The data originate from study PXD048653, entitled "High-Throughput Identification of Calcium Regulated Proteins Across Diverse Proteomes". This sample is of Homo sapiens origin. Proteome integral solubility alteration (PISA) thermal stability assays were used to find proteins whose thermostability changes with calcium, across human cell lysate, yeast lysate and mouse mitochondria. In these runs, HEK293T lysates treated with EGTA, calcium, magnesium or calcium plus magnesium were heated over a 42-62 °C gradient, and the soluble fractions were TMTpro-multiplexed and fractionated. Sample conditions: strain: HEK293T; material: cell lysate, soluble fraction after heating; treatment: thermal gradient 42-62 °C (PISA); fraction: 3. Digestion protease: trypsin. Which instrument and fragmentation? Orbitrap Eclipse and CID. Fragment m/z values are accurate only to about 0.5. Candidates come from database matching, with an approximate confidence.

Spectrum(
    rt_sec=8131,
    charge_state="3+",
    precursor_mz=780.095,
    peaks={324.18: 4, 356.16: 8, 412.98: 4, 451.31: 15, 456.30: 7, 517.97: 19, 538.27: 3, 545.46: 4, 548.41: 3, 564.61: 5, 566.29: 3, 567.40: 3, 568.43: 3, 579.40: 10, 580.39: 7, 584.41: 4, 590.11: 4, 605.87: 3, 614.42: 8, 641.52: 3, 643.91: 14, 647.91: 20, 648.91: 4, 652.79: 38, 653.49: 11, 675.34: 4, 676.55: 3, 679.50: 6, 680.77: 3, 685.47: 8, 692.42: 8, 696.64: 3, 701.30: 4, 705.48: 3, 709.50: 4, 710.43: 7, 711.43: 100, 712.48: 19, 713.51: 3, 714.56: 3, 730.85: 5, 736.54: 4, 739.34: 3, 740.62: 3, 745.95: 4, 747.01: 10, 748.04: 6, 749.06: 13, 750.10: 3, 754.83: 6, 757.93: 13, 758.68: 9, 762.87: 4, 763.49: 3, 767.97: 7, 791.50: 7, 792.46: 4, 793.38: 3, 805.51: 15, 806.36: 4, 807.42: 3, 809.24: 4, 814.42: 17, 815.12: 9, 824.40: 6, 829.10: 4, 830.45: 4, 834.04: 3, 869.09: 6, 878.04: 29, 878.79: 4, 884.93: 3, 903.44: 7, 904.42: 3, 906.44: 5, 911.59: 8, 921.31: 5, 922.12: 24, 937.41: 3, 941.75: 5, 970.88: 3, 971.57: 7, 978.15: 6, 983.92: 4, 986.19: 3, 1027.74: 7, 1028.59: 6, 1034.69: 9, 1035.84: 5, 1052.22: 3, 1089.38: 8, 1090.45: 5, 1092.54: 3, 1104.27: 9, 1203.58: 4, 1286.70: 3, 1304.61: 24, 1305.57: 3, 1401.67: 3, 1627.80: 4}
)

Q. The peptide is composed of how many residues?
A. Number of residues: 14.

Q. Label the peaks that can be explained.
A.
y1 +K(tmtpro)	451.31
y2 +Y	614.42
y3 +P	711.43
y3++	356.16
y6 +PLL	1034.69
y6++	517.97
b5	903.44
b6 +W	1089.38
b7 +N	1203.58
b8 +T	1304.61
b8++	652.79
b9 +P	1401.67
b9++	701.30
b10++ +L	757.93
b11 +L	1627.80
b11++	814.42
b8-H2O++	643.91
b10-H2O++	749.06
b11-H2O++	805.51
y3 isotope	712.48
b5 isotope	904.42
y6 isotope	1035.84
b6 isotope	1090.45
b8 isotope	1305.57

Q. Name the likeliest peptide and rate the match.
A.
1. (tmtpro)-TYNGYWNTPLLPYK(tmtpro) (prob. 0.99)

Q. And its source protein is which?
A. Receptor-type tyrosine-protein phosphatase mu (PTPRM, P28827), residues 683 to 696.

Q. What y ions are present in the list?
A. y1, y2, y3 and y6.

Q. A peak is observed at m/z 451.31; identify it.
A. m/z 451.31: y1, the last residue (K), charge 1+.